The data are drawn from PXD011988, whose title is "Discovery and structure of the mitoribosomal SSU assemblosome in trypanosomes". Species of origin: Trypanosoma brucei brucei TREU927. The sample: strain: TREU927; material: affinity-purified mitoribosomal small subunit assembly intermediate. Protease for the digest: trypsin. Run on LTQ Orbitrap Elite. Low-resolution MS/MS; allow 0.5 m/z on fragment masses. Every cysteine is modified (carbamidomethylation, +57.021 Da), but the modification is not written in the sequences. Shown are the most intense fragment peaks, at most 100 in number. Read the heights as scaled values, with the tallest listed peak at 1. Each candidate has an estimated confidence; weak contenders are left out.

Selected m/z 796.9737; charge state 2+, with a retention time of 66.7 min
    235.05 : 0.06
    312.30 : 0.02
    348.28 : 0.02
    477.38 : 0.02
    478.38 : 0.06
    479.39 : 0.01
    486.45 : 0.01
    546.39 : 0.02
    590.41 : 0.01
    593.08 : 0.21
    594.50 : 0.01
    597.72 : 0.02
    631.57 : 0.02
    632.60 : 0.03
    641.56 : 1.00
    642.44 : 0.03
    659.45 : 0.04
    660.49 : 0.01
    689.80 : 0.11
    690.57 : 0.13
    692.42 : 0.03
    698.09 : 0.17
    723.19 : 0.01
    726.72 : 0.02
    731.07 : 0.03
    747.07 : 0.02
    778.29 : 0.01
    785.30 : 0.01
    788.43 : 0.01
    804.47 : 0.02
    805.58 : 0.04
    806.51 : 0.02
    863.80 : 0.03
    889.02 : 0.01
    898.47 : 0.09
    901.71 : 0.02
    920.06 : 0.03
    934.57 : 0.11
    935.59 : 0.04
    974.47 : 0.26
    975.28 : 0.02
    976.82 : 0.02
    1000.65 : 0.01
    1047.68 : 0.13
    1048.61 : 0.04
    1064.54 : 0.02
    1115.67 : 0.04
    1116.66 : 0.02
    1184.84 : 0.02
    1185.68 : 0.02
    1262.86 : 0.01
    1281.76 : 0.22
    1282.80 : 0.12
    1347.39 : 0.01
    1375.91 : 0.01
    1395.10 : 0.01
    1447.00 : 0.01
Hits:
- VVIPHIELVDFLAK (0.99)
Share of listed intensity explained: 66% | Backbone bonds with an ion: 9 of 13 | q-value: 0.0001 | From protein: Cytochrome c oxidase subunit V, putative (Tb09.160.1820, Q38FK9) | Protein positions: 130-143 | Order not fixed by the main ion series: F11-K14
Peaks accounted for:
| m/z | ion |
|---|---|
| 312.30 | b3 |
| 478.38 | y4 |
| 479.39 | y4 iso1 |
| 546.39 | b5 |
| 593.08 | y10++ |
| 641.56 | y11++ |
| 659.45 | b6 |
| 660.49 | b6 iso1 |
| 692.42 | y6 |
| 698.09 | y12++ |
| 805.58 | y7 |
| 806.51 | y7 iso1 |
| 934.57 | y8 |
| 935.59 | y8 iso1 |
| 1000.65 | b9 |
| 1047.68 | y9 |
| 1048.61 | y9 iso1 |
| 1115.67 | b10 |
| 1116.66 | b10 iso1 |
| 1281.76 | y11 |
| 1282.80 | y11 iso1 |